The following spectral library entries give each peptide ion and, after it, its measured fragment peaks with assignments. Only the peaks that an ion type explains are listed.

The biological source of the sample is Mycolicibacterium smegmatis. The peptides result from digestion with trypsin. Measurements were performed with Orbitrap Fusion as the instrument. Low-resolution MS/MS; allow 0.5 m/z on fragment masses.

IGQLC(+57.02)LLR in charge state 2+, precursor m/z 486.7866
143.2 ... 150 = a2
157.1 ... 190 = y1-H2O
171.2 ... 130 = b2
175.1 ... 665 = y1
288.2 ... 602 = y2
299.2 ... 166 = b3
401.4 ... 171 = y3
561.4 ... 409 = y4
674.5 ... 484 = y5
675.4 ... 140 = y5 M+1
802.5 ... 126 = y6
859.6 ... 999 = y7
860.5 ... 301 = y7 M+1
Posterior probability: 0.99

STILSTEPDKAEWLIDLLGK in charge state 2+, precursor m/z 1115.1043
129.1 ... 518 = y1-H2O
147.1 ... 229 = y1
159.1 ... 489 = W immonium
171.1 ... 193 = b2-H2O
186.1 ... 312 = y2-H2O
189.1 ... 305 = b2
204.2 ... 790 = y2
284.2 ... 999 = b3-H2O
302.1 ... 693 = b3
317.2 ... 301 = y3
397.3 ... 222 = b4-H2O
415.2 ... 225 = b4
430.3 ... 373 = y4
502.3 ... 215 = b5
545.4 ... 443 = y5
585.4 ... 238 = b6-H2O
658.3 ... 302 = y6
1068.6 ... 209 = y9-H2O
1069.7 ... 209 = y9-NH3
Posterior probability: 0.99